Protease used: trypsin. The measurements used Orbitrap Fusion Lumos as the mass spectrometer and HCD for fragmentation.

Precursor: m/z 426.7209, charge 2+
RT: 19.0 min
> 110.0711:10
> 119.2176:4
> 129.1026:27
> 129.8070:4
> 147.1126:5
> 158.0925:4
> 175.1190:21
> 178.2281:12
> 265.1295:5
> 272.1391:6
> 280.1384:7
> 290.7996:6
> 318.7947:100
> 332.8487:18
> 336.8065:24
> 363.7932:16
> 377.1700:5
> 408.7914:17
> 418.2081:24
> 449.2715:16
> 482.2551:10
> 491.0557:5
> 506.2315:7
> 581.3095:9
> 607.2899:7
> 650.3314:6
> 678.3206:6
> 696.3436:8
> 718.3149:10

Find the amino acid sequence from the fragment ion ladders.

Neutral precursor mass: 851.427 Da, from m/z 426.7209 at charge 2+.

Starting from water plus a proton (19.018), the y series reads from the C-terminus:
y1 175.1190: +156.1012 = R
y 581.3095: +406.1905 = a gap of unknown composition
y 696.3436: +115.0341 = D
Intact peptide (MH+) less the final y ion: 156.09 = R

b ions read from the N-terminal end; the starting point is a proton (1.007):
b2 272.1391: +271.1318 = a gap that could be D + R
b4 506.2315: +234.0924 = a gap that could be A + Y, or F + S, or H + P
b5 607.2899: +101.0584 = T
b6 678.3206: +71.0307 = A
Subtracting water and the last b ion from MH+: 156.10 = R

What the steps support is RD[234.0924 Da]TAR; they leave the rest open.

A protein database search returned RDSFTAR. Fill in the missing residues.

Gap 234.0924 -> SF (234.100)
Whole peptide: calculated 851.425 Da, measured 851.427.

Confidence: almost certain, 98%
Peak identities: [(418.2081, "p-17^2+"), (175.1190, "y1"), (581.3095, "y5"), (696.3436, "y6"), (506.2315, "b4"), (607.2899, "b5"), (650.3314, "a6"), (678.3206, "b6"), (272.1391, "b2"), (158.0925, "y1-17")]